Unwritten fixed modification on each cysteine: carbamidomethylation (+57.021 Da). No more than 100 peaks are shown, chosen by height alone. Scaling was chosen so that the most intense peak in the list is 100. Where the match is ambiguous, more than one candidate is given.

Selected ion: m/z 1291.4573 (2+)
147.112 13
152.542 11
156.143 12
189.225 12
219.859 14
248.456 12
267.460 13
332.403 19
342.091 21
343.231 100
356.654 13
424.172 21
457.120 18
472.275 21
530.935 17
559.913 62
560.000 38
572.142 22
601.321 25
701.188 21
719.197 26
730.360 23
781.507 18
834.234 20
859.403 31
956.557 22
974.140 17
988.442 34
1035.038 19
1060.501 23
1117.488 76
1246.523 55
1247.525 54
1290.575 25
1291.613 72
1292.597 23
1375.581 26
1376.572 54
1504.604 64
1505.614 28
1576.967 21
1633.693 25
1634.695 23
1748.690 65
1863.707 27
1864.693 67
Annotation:
343.231 y(3)
1117.488 y(9)
1748.690 y(14)
1504.604 y(12)
1246.523 y(10)
1247.525 y(10) 13C
988.442 y(8)
859.403 y(7)
1505.614 y(12) 13C
1863.707 y(15)
1375.581 y(11)
719.197 b(6)
601.321 y(5)
730.360 y(6)
572.142 b(5)-H2O
342.091 b(3)-H2O
472.275 y(4)
701.188 b(6)-H2O
834.234 b(7)
457.120 b(4)-H2O
147.112 y(1)
Putative peptide: EDDDDEDDEEEEEEEEEEPVK (99%)
Calculated monoisotopic mass: 2580.8995 Da
Error: +0.2 ppm
Explained intensity: 54%
Bonds covered: 13 of 20
Protein match: Nucleolin (NCL, P19338)
Taxon: Homo sapiens
Neutral mass: 2580.900 Da
Stretches of unproven order: E1-E6, D8-E9, P19-V20

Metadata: The sample material stems from Homo sapiens. Sample details: strain: NB4; material: cells; medium: RPMI-1640; method: label-free nanoLC-MS/MS, Q Exactive, Top10 HCD. The fragments were produced by HCD.